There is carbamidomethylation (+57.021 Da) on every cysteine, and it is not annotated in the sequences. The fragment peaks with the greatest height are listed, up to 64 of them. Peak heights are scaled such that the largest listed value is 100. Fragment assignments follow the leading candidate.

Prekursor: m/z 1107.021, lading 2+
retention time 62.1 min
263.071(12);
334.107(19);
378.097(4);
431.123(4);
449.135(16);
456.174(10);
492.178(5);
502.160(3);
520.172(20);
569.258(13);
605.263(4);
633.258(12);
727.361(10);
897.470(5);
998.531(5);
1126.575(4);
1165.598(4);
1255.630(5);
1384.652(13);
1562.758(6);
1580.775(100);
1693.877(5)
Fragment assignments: 263.071 internal DM(+15.99), 334.107 b3, 378.097 internal DM(+15.99)D, 431.123 b4-H2O, 449.135 b4, 456.174 b5-CH4SO, 492.178 a5, 502.160 b5-H2O, 520.172 b5, 569.258 b6-CH4SO, 605.263 a6, 633.258 b6, 727.361 y7, 897.470 y9, 998.531 y10, 1126.575 y11, 1255.630 y12, 1384.652 y13, 1562.758 y15-H2O, 1580.775 y15, 1693.877 y16
Candidates:
1. ADM(+15.99)DALPVEEQTGLSYASTAK (confidence 0.99)
Modified residues: oxidation on M3
Molecular formula: C93H149N23O37S
Calculated mass: 2212.0205 Da
Explained intensity: 98%
Bond coverage: 10 of 20
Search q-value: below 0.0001
Order taken from the database: A1-M3, P7-V8, G13-L14, S15-K21

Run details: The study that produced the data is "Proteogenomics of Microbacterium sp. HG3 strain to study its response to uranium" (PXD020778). Sample origin: Microbacterium sp. Conditions of this sample: strain: HG3. The protein sample was treated with trypsin for digestion. Instrument: Q Exactive HF.